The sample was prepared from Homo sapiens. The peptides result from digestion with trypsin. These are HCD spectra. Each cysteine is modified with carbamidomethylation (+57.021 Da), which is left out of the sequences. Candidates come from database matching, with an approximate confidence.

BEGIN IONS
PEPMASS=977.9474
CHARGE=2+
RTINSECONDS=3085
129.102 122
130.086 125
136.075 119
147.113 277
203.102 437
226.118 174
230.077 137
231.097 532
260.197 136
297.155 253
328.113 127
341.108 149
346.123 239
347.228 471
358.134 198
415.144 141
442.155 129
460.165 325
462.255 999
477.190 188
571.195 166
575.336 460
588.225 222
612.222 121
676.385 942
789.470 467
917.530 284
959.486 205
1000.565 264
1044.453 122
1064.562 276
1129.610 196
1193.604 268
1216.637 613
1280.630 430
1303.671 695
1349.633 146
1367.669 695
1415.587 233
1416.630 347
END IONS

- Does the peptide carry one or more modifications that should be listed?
  Yes, the peptide has oxidation on M9.

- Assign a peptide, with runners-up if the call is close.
  1. TEDNQSSEM[+15.9949]QLTIDSLK (very strong, 99%)

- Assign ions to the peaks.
  462.255 y(4) | 676.385 y(6) | 1303.671 y(12)-CH4SO | 1367.669 y(12) | 1216.637 y(11)-CH4SO | 231.097 b(2) | 347.228 y(3) | 789.470 y(7) | 575.336 y(5) | 203.102 a(2) | 1280.630 y(11) | 460.165 b(4) | 917.530 y(8) | 147.113 y(1) | 1064.562 y(9) | 1193.604 y(10) | 1000.565 y(9)-CH4SO | 346.123 b(3) | 588.225 b(5) | 358.134 internal DNQ | 1129.610 y(10)-CH4SO | 571.195 b(5)-NH3 | 230.077 internal DN | 260.197 y(2) | 442.155 b(4)-H2O | 328.113 b(3)-H2O | 130.086 y(1)-NH3 | 129.102 y(1)-H2O

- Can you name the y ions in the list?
  y1, y2, y3, y4, y5, y6, y7, y8, y9, y10, y11 and y12.

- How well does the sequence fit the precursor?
  Expected m/z 977.9491; deviation -1.8 ppm.